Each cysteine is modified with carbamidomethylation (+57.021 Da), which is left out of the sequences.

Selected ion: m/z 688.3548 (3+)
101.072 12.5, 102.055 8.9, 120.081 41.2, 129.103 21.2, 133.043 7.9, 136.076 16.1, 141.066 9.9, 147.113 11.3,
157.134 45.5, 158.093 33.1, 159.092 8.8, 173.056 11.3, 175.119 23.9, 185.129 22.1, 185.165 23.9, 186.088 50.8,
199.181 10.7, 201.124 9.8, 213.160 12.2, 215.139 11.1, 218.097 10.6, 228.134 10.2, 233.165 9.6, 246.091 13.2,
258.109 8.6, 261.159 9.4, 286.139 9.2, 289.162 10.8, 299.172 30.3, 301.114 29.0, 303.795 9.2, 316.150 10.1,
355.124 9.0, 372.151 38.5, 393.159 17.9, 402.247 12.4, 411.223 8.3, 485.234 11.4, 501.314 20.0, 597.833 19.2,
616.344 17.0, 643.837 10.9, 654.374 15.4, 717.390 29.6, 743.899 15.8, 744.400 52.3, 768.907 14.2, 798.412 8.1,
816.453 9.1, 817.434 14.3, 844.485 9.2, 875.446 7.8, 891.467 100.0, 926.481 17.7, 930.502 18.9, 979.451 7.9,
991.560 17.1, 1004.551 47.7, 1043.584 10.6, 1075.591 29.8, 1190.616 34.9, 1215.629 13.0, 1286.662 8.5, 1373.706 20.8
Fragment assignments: 102.055 (Imm-E) | 120.081 (Imm-F) | 157.134 (a2) | 158.093 (y1-17) | 175.119 (y1) | 185.129 (b2) | 286.139 (GDL internal) | 299.172 (b3) | 393.159 (NMF internal) | 643.837 (y12^2) | 717.390 (y6) | 743.899 (y14^2) | 816.453 (y7) | 817.434 (y15^2) | 930.502 (y8) | 1043.584 (y9) | 1215.629 (y11) | 1286.662 (y12) | 1373.706 (y13)
Possible identities:
  AINMFLSAGDLNVGEDKIR (prob. 90%)
Mods: none; Elemental formula: C89H147N25O29S; Error: -4.4 ppm; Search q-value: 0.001; Source protein: Gamma-soluble NSF attachment protein (LOC116298758, A0A6P8IBZ8); Position in protein: 136-154; Order taken from the database: A1-I2, G9-D10, G14-I18

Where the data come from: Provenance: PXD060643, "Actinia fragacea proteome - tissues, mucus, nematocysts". The sample was obtained from Actinia fragacea. Recorded for this sample: extract: SDT buffer protein extract, trypsin digest. Digestion enzyme: trypsin. The mass spectrometer used was Q Exactive HF, with HCD as the fragmentation method.